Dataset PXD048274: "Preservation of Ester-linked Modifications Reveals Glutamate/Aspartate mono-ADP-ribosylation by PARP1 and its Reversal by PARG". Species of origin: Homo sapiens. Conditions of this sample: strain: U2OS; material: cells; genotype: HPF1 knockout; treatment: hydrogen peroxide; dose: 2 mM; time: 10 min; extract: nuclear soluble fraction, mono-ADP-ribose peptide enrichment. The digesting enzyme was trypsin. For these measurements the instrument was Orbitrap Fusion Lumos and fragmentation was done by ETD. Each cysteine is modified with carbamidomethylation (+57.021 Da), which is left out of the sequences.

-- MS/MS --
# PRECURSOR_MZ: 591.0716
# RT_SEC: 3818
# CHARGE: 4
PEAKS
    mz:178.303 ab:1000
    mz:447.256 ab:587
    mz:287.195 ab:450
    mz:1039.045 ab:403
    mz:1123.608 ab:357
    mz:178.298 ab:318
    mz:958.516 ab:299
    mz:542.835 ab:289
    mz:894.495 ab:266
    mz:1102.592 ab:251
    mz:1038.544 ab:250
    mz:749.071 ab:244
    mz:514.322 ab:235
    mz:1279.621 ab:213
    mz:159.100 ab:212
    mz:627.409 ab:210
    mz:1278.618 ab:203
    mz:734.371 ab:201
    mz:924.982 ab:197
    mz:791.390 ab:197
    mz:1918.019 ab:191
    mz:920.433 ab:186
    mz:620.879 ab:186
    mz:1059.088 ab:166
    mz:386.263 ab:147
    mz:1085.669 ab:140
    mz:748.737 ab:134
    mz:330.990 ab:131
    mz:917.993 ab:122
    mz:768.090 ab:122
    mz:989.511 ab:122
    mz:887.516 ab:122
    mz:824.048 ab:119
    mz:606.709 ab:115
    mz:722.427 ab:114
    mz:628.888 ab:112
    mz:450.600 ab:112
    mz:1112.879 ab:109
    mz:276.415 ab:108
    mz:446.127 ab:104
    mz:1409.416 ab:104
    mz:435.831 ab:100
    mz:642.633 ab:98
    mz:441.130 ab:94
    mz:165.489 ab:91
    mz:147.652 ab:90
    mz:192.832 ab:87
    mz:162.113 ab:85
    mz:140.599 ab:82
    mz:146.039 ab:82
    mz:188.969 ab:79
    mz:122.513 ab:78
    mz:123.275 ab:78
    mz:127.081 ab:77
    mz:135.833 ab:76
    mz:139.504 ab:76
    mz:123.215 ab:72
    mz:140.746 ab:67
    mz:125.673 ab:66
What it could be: {"TEAKEASGETTGVDITKIQVKR": 0.99}
Molecular formula: C99H173N29O37
Precursor mass error: +1.1 ppm
Cleavages seen: 12 of 21
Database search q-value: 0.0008
Taxon: Homo sapiens
Peak identities: 159.100 = z1+ | 287.195 = z2+ | 386.263 = z3+ | 447.256 = c4+ | 514.322 = z4+ | 542.835 = z9++ | 620.879 = z11++ | 627.409 = z5+ | 734.371 = c7+ | 748.737 = z21+++ | 749.071 = z21+++ isotope | 791.390 = c8+ | 920.433 = c9+ | 924.982 = c18++ | 958.516 = z18++ | 1038.544 = c20++ | 1039.045 = c20++ isotope | 1085.669 = z9+H+ | 1102.592 = c21++ | 1278.618 = c13+ | 1279.621 = c13+ isotope